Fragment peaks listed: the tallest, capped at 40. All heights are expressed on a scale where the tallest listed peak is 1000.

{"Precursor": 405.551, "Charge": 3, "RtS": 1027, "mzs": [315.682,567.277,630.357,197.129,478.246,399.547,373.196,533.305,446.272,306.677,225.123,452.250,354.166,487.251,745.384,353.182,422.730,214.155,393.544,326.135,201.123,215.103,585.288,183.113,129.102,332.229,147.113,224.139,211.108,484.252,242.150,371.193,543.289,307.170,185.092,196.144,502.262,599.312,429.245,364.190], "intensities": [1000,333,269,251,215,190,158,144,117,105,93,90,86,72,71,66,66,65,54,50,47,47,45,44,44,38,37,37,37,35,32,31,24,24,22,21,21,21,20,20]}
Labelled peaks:
ion	m/z
y6^2	315.682
b5-H2O	567.277
y6	630.357
y9-H2O^2	478.246
precursor-H2O^3	399.547
y7^2	373.196
y5	533.305
y4	446.272
y6-H2O^2	306.677
b2-NH3	225.123
b4-H2O	452.250
b3-NH3	354.166
y9^2	487.251
y7	745.384
b3-H2O	353.182
y8^2	422.730
a2	214.155
int VD	215.103
b5	585.288
y1-H2O	129.102
y3	332.229
y1	147.113
b2-H2O	224.139
int PSNGK	484.252
b2	242.150
b3	371.193
y6-NH3^2	307.170
int PS	185.092
y4-NH3	429.245
y7-H2O^2	364.190
Call: QLEVDPSNGKK (confidence 99%)
Mods: none; Elemental formula: C51H87N15O19; Theoretical neutral mass: 1213.6303 Da; Share of listed intensity explained: 86%; Backbone bonds with an ion: 8 of 10; Precursor neutral mass: 1213.631 Da; Order taken from the database: Q1-L2, G9-K10

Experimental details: Sample conditions: run type: standard. Fragmented by HCD. These are synthetic peptides, not a digest.